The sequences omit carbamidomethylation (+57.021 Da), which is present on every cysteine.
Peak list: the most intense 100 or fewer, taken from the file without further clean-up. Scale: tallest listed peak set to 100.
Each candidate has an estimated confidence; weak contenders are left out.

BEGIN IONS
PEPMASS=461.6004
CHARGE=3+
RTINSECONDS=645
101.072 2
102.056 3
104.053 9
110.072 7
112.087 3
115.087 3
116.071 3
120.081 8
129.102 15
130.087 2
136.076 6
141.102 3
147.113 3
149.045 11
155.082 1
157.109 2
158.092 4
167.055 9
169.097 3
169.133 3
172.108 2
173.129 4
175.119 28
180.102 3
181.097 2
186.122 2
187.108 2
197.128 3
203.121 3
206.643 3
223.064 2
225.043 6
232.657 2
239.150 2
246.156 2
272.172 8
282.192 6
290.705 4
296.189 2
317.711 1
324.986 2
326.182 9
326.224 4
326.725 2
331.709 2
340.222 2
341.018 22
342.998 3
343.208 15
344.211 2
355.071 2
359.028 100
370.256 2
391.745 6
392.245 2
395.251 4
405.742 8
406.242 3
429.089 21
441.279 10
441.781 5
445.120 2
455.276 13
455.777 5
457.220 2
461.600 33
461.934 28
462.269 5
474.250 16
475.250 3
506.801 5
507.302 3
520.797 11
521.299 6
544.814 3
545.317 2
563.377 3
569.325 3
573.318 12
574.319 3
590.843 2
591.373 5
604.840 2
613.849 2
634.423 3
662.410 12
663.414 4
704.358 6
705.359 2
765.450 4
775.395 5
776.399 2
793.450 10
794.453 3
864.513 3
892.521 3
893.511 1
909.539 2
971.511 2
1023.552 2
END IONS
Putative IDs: {"VRRPVAMVMPAR": "confident"}
Mods: none
Precursor error: -0.4 ppm
Share of listed intensity explained: 48%
Bond coverage: 8 of 11
Source protein: Plectin (PLEC, Q15149)
Organism: Homo sapiens
What each peak is: 461.600 [precursor+++]; 461.934 [precursor+++ isotope]; 175.119 [y1]; 474.250 [y4]; 343.208 [y3]; 455.276 [b8++]; 573.318 [y5]; 662.410 [b6-NH3]; 520.797 [b9++]; 793.450 [b7-NH3]; 104.053 [immonium M]; 326.182 [y3-NH3]; 120.081 [b2-NH3++]; 405.742 [b7++]; 521.299 [b9++ isotope]; 704.358 [y6]; 591.373 [b5-NH3]; 455.777 [b8++ isotope]; 462.269 [precursor+++ 2nd isotope]; 775.395 [y7]; 663.414 [b6-NH3 isotope]; 395.251 [b3-NH3]; 158.092 [y1-NH3]; 892.521 [b8-NH3]; 794.453 [b7-NH3 isotope]; 112.087 [immonium R-NH3]; 475.250 [y4 isotope]; 574.319 [y5 isotope]; 406.242 [b7++ isotope]; 569.325 [b10++]; 206.643 [b3++]; 239.150 [b2-NH3]; 705.359 [y6 isotope]; 340.222 [b6++]; 457.220 [y4-NH3]; 971.511 [y9]; 296.189 [b5-NH3++]; 344.211 [y3 isotope]; 246.156 [y2]; 776.399 [y7 isotope]; 331.709 [b6-NH3++]; 172.108 [y3++]; 604.840 [b11++]; 909.539 [b8]; 1023.552 [b9-NH3]; 157.109 [y1-H2O]

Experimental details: The sample comes from Homo sapiens. The sample: strain: primary human umbilical vein endothelial cells (HUVEC); material: cells; extract: nuclear protein fraction; treatment: untreated control; method: Q Exactive, data-dependent label-free. The digesting enzyme was trypsin. These are HCD spectra.